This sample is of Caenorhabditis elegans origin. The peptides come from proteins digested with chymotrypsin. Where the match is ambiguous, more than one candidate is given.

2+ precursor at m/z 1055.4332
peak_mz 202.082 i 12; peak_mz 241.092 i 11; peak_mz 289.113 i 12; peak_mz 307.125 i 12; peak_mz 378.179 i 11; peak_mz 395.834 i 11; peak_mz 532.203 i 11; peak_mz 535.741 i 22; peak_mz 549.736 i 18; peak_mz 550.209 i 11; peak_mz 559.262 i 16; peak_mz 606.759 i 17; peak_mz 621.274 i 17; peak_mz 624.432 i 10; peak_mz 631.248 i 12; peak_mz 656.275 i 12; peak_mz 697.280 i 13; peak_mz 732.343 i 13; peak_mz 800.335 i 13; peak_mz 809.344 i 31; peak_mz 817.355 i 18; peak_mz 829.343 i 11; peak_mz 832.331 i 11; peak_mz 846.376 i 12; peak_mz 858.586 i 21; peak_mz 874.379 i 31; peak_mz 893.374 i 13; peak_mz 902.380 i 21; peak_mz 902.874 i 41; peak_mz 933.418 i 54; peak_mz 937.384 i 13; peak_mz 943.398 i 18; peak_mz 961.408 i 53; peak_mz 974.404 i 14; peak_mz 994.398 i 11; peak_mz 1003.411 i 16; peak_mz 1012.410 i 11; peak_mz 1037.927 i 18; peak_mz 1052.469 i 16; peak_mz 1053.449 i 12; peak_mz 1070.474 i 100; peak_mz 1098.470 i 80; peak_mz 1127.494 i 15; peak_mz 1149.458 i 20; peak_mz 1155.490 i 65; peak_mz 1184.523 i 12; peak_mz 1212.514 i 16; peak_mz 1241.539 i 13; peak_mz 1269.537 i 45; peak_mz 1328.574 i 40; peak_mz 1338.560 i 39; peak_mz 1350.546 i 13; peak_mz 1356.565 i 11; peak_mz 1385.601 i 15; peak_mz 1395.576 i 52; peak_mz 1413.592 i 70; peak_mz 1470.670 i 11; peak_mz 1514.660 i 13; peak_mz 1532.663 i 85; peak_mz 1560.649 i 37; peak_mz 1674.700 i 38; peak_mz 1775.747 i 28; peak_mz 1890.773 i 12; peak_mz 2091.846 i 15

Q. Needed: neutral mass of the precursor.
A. First m/z − 1.00728, then × 2: 2108.852 Da.

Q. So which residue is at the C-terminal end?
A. Serine, written S.

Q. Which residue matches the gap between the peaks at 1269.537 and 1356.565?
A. The match is serine (S): gap 87.028, residue mass 87.032.

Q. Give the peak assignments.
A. y4 = 307.125, y7 = 550.209, y8 = 697.280, y13 = 1012.410, y14 = 1149.458, y17 = 1350.546, b7 = 559.262, b11 = 817.355, b12 = 874.379, b13 = 961.408, b14 = 1098.470, b14^2 = 549.736, b15 = 1155.490, b16 = 1212.514, b16^2 = 606.759, b17 = 1269.537, b18 = 1356.565, b19 = 1413.592, b20 = 1560.649, b21^2 = 809.344, b22 = 1674.700, b23^2 = 902.380, b24 = 1890.773, b25^2 = 974.404, y3-H2O = 202.082, y4-H2O = 289.113, y7-H2O = 532.203, y13-H2O = 994.398, b4-H2O = 241.092, b9-NH3 = 656.275, b11-NH3 = 800.335, b13-H2O = 943.398, b18-H2O = 1338.560, b19-H2O = 1395.576, b22-NH3^2 = 829.343, b23-H2O^2 = 893.374, b24-NH3^2 = 937.384, a13 = 933.418, a14 = 1070.474, a15 = 1127.494, a16 = 1184.523, a17 = 1241.539, a18 = 1328.574, a19 = 1385.601, a20 = 1532.663, b23^2 iso1 = 902.874

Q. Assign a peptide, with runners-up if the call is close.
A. {"GGGSGSRGGSGGSHGGGSGFGGESGGS": "99%"}

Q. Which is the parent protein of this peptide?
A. Keratin, type I cytoskeletal 9 (KRT9, P35527, Homo sapiens), residues 573 to 599.

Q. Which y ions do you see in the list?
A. y4, y7, y8, y13, y14 and y17.

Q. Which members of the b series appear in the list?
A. b7, b11, b12, b13, b14, b15, b16, b17, b18, b19, b20, b21, b22, b23, b24 and b25.

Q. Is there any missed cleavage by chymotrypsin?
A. missed=1; after F20.